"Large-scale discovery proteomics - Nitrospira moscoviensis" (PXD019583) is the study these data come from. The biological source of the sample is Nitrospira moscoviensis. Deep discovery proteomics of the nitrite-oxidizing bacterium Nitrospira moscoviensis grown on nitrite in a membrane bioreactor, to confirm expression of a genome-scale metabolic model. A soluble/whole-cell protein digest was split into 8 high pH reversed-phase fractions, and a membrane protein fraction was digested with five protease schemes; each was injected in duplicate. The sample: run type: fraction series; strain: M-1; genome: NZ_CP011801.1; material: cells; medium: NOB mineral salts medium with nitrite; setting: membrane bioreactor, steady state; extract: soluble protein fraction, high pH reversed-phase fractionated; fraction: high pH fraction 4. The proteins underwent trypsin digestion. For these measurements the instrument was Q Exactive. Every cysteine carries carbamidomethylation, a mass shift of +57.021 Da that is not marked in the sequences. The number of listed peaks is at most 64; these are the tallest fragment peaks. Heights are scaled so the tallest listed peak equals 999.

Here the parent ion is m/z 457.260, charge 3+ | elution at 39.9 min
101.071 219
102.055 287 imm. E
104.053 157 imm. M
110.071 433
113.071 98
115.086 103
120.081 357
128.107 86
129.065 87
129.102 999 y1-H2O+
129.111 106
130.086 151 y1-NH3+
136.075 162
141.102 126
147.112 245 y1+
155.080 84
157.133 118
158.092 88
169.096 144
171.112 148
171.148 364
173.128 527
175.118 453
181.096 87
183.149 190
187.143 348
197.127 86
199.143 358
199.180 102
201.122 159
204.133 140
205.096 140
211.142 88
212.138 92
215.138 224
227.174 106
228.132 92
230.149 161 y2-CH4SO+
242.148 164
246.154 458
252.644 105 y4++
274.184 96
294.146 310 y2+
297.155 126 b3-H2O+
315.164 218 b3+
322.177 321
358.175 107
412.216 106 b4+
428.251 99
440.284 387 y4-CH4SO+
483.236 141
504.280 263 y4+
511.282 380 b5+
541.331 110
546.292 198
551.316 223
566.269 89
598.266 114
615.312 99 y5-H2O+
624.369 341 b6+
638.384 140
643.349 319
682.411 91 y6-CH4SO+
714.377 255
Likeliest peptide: KADPVLLEPIM(ox)K, 99%
Mods: oxidation on M11; Formula: C62H108N14O18S; Cleavages seen: 7 of 11; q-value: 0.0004; Observed mass: 1368.758 Da; Residues whose order the peaks leave open: K1-D3, L7-E8, P9-I10